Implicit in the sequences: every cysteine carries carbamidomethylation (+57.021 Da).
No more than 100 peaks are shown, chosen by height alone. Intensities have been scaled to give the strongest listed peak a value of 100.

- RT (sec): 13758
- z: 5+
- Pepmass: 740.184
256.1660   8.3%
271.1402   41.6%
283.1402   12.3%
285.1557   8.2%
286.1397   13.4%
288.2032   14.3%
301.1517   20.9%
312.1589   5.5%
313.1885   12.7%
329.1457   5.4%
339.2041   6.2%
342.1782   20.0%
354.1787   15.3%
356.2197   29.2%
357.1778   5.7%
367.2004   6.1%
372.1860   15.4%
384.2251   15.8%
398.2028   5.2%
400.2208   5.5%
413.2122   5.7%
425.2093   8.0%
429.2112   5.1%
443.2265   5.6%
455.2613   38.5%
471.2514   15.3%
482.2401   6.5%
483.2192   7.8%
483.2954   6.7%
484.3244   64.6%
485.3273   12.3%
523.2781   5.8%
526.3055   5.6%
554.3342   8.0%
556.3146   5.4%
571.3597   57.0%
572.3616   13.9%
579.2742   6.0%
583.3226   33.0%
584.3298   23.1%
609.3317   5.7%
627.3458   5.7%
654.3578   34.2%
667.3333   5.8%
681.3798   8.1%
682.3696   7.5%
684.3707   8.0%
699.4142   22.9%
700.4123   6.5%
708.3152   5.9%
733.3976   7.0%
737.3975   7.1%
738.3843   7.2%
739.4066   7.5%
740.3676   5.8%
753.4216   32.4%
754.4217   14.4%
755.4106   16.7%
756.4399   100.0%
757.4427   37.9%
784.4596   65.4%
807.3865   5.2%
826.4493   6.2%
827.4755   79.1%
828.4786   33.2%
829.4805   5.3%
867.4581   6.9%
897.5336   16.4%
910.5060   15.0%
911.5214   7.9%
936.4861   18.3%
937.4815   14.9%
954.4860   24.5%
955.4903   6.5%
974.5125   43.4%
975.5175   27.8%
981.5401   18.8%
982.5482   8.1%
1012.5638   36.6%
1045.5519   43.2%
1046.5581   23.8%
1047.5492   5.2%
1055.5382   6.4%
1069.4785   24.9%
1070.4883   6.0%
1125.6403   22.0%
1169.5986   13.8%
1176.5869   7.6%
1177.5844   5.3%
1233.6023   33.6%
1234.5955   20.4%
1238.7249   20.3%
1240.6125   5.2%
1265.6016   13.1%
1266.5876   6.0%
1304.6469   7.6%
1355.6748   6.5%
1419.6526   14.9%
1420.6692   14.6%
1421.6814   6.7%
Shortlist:
  AQAALQAVNSVQSGNLALAASAAAVDAGMAM[Oxidation]AGQSPVLR, probability 0.99
Mods: oxidation on M31
Theoretical neutral mass: 3695.8723 Da
Matched intensity: 65%
Neutral mass: 3695.884 Da
Stretches of unproven order: A1-A3, S10-D26, P36-V37, L38-R39
Fragment ions: 756.4399 [y7], 827.4755 [y8], 484.3244 [y4], 571.3597 [y5], 974.5125 [y9], 1045.5519 [y10], 271.1402 [b3], 455.2613 [b5], 757.4427 [y7 iso1], 654.3578 [b7], 1233.6023 [y12], 828.4786 [y8 iso1], 583.3226 [b6], 753.4216 [b8], 975.5175 [y9 iso1], 1046.5581 [y10 iso1], 584.3298 [b6 iso1], 699.4142 [y6], 301.1517 [int(VNS)], 1234.5955 [y12 iso1], 342.1782 [b4], 936.4861 [b10-H2O], 384.2251 [int(QAAL)], 372.1860 [int(AVNS)], 910.5060 [y9-CH4SO], 937.4815 [b10-H2O iso1], 754.4217 [b8 iso1], 288.2032 [y2], 572.3616 [y5 iso1], 286.1397 [int(AVD)], 313.1885 [int(ALQ)], 485.3273 [y4 iso1], 283.1402 [int(VNS-H2O)], 256.1660 [int(AAL)], 285.1557 [int(AVN)], 554.3342 [y5-NH3], 1304.6469 [y13], 1176.5869 [y11], 867.4581 [b9], 1355.6748 [y14-CH4SO], 700.4123 [y6 iso1], 523.2781 [y10²⁺], 413.2122 [int(QAVN)], 357.1778 [int(AAVD)], 400.2208 [int(VNSV)], 1177.5844 [y11 iso1], 829.4805 [y8 iso2], 429.2112 [int(NSVQ)]

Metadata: Species: Homo sapiens. Experimental condition: material: cell line; strain: HEYA8. Proteins were proteolysed with trypsin. Precursors were fragmented using HCD.